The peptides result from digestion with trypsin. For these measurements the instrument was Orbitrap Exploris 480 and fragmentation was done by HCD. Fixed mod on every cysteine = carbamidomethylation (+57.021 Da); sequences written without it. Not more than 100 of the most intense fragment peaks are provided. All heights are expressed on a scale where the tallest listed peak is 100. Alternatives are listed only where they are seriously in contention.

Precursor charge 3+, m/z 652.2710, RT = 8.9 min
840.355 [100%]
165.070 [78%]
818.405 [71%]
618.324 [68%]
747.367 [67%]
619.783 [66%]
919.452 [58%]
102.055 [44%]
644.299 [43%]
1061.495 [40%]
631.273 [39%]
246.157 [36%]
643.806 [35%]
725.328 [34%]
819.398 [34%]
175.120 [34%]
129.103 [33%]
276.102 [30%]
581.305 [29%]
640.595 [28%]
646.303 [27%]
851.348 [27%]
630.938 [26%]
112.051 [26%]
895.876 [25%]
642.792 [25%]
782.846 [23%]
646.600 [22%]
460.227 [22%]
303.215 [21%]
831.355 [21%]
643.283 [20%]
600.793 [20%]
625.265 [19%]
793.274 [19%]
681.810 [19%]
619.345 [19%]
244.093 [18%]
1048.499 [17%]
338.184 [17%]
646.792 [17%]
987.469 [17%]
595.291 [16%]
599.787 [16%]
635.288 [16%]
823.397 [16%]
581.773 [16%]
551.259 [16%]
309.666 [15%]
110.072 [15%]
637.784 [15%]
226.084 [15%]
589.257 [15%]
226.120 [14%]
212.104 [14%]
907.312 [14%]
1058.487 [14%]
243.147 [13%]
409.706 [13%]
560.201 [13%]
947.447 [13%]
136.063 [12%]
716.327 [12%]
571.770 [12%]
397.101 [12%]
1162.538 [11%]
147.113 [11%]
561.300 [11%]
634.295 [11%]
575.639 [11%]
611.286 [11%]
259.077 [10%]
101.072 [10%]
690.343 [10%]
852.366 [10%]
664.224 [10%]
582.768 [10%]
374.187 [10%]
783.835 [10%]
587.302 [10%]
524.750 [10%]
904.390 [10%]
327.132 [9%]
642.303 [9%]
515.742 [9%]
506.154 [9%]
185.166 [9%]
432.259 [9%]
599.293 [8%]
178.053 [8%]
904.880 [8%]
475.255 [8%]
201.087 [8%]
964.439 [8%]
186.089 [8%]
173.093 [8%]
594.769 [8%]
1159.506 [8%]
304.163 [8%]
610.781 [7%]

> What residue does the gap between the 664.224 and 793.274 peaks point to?
Subtraction gives 129.050, which matches the residue mass of glutamate (E) (129.043).

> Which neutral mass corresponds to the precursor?
1953.791 Da, the result of (m/z minus 1.00728) times 3.

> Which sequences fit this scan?
M[+15.9949]QN[+0.9840]DSAENETAEGEEKR
Confidence: 99%
Not ruled out: none in contention

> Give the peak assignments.
101.072: imm. Q
102.055: imm. E
173.093: TA internal
175.120: y1
201.087: AE internal
212.104: b2-64
244.093: QN[+0.9840] internal
259.077: b2-17
276.102: b2
303.215: y2
309.666: y5(2+)
327.132: b3-64
374.187: y6(2+)
409.706: y7(2+)
432.259: y3
460.227: y8(2+)
506.154: b4
515.742: y9-18(2+)
524.750: y9(2+)
561.300: y4
581.773: y10(2+)
618.324: y5
630.938: p-64(3+)
631.273: p-64(3+)+i
637.784: y11-17(2+)
646.303: y11(2+)
646.600: p-17(3+)
664.224: b6
681.810: y12(2+)
716.327: y13-18(2+)
725.328: y13(2+)
747.367: y6
782.846: y14(2+)
793.274: b7
818.405: y7
831.355: y15-18(2+)
840.355: y15(2+)
895.876: y16-17(2+)
904.390: y16(2+)
907.312: b8
919.452: y8
1048.499: y9
1162.538: y10